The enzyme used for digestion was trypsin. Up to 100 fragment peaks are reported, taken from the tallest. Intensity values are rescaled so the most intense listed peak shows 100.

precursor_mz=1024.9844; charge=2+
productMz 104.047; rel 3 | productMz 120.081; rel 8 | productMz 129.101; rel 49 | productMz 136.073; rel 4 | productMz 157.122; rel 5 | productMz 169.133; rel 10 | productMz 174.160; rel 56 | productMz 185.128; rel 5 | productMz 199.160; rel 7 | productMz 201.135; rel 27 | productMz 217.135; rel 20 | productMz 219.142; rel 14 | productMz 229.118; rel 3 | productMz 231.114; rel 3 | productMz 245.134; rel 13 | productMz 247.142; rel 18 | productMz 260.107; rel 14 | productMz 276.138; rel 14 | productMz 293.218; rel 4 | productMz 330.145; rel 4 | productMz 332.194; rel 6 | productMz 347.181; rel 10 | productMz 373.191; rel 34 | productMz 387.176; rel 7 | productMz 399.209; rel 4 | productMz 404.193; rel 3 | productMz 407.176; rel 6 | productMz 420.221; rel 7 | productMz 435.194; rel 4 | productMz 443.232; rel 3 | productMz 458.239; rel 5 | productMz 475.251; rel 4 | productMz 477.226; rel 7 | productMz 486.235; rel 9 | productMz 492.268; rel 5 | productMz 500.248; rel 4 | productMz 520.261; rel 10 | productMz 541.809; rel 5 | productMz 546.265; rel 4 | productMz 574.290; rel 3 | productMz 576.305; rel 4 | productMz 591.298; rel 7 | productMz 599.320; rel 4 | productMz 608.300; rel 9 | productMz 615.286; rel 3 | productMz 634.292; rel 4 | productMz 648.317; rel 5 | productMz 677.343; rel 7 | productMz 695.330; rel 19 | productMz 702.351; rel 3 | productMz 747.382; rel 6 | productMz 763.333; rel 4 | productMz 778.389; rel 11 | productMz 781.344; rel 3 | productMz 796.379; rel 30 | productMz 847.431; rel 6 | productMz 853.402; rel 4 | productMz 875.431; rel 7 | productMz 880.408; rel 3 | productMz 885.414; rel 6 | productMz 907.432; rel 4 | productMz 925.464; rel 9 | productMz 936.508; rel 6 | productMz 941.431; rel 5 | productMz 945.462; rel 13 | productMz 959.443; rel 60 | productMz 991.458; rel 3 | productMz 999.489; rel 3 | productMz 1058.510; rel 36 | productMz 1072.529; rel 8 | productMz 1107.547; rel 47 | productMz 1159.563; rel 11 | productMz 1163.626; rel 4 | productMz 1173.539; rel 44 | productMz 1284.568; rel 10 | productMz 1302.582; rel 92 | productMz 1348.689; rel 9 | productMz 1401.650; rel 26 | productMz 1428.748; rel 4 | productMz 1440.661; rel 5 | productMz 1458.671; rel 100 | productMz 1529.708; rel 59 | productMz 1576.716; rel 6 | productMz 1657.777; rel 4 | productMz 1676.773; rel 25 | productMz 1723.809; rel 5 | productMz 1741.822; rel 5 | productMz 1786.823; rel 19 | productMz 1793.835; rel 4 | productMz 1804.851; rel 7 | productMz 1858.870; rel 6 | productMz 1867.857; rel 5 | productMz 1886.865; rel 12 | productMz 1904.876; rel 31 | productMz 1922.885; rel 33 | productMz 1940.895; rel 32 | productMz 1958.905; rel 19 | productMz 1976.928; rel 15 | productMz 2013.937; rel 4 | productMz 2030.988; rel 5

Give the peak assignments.
420.221 (y4), 608.300 (y6), 695.330 (y7), 796.379 (y8), 959.443 (y9), 1058.510 (y10), 1173.539 (y11), 1302.582 (y12), 1401.650 (y13), 1458.671 (y14), 1529.708 (y15), 1676.773 (y16), 1804.851 (y17), 245.134 (b2), 373.191 (b3), 520.261 (b4), 591.298 (b5), 648.317 (b6), 747.382 (b7), 991.458 (b9), 941.431 (y9-18), 1284.568 (y12-18), 1440.661 (y14-18), 1786.823 (y17-18), 217.135 (a2), 229.118 (VE internal), 260.107 (MQ internal), 404.193 (QFAG internal), 407.176 (MQF internal), 120.081 (imm F), 136.073 (imm Y)

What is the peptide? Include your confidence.
LMQFAGVEDVYTSSTGSTR (prob. 0.99)

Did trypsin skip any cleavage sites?
None.

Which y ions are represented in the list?
y4, y6, y7, y8, y9, y10, y11, y12, y13, y14, y15, y16 and y17.

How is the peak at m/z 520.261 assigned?
The peak at m/z 520.261 is the ion b4, which here means the first 4 residues (LMQF), charge 1+.